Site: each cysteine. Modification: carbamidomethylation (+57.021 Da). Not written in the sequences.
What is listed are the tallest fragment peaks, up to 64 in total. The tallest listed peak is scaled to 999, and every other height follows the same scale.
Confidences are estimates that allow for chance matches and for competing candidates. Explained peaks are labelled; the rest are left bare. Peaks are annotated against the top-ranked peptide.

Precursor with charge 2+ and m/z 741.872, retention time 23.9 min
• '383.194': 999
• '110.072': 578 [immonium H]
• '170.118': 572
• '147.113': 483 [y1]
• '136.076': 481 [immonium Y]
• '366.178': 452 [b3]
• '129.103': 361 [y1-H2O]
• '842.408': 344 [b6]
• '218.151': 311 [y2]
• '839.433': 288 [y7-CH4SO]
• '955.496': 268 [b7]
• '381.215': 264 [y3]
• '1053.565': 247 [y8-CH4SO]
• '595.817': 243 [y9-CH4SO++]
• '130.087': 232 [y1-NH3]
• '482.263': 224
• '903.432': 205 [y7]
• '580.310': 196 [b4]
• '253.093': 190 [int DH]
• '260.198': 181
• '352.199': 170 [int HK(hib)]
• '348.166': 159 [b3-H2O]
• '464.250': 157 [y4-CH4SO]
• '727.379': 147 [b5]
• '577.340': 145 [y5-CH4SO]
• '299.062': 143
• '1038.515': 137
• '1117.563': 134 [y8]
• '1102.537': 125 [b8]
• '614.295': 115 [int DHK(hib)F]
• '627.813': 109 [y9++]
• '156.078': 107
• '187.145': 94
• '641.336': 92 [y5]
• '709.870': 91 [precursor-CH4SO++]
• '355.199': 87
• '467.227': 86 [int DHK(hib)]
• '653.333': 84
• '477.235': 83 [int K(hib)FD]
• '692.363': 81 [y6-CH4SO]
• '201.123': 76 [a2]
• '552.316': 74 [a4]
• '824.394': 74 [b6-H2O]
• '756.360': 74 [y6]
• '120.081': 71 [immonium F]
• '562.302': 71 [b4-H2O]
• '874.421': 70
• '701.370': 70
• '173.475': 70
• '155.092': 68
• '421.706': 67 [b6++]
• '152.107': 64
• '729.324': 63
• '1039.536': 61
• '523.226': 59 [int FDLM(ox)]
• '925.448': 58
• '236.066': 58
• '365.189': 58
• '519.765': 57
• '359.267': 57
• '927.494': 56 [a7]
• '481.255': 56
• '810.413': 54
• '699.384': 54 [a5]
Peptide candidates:
1. LDHK(hib)FDLM(ox)YAK (0.90)
Calculated mass: 1481.7225 Da; Matched intensity: 68%; Cleavages seen: 9 of 10; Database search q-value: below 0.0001; Precursor neutral mass: 1481.729 Da; Stretches of unproven order: L1-D2

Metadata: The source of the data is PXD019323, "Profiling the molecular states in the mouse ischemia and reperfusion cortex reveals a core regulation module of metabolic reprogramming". The specimen is from Mus musculus. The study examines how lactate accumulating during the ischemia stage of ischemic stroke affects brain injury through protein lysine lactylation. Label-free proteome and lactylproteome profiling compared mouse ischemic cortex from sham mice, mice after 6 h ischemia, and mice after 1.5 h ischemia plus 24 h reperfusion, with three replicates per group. Enzyme used for proteolysis: trypsin. The measurements used Q Exactive Plus as the mass spectrometer and HCD for fragmentation.